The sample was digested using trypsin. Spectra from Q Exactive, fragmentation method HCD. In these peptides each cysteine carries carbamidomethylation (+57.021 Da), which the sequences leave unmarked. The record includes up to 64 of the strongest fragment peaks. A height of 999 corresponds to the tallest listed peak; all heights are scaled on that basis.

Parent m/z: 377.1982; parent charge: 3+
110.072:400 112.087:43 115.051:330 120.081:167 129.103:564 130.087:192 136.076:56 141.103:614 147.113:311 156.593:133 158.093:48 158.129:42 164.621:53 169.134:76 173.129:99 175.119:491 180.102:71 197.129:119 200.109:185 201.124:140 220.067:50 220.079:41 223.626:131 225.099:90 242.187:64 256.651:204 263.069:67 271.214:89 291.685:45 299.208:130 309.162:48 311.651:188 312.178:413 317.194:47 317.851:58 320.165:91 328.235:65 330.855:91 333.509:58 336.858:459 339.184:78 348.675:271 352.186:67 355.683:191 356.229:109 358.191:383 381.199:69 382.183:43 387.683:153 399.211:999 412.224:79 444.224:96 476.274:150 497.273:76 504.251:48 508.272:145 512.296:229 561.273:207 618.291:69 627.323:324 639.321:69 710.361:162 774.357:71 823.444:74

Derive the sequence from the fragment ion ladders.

The precursor sits at m/z 377.1982 with charge 3+, so the neutral mass is 1128.573 Da.

The y-ion series, read from the C-terminus, with a start of 19.018 (water plus a proton):
y1 175.119: +156.101 = R
y2 312.178: +137.059 = H
y3 399.211: +87.033 = S
y4 512.296: +113.085 = L/I
y5 627.323: +115.027 = D
y6 774.357: +147.034 = M(+15.99)
MH+ exceeds the last y ion by 355.22, corresponding to a gap that this step does not resolve

From a start of one proton (1.007), the b ions read from the N-terminal end:
b(n) 356.229: +355.222 = a gap that this step does not resolve
b(n) 618.291: +262.062 = a mass that would fit D + M(+15.99), or M + M

From these steps alone: (355.222 Da)M[Oxidation]DLSHR. L stands for leucine or isoleucine, which have the same mass.

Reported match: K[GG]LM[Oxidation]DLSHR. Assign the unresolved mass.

Gap 355.222 -> K[GG]L (355.222)
The whole peptide comes to 1128.571 Da, against 1128.573 measured.

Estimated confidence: very high
Assignments: 110.07 (imm(H)), 112.09 (imm(R-17)), 156.59 (y2^2), 158.09 (y1-17), 175.12 (y1), 200.11 (y3^2), 256.65 (y4^2), 312.18 (y2), 328.24 (a2), 355.68 (y6-64^2), 356.23 (b2), 381.20 (y3-18), 382.18 (y3-17), 387.68 (y6^2), 399.21 (y3), 412.22 (y7-64^2), 444.22 (y7^2), 512.30 (y4), 618.29 (b4), 627.32 (y5), 710.36 (y6-64), 774.36 (y6), 823.44 (y7-64)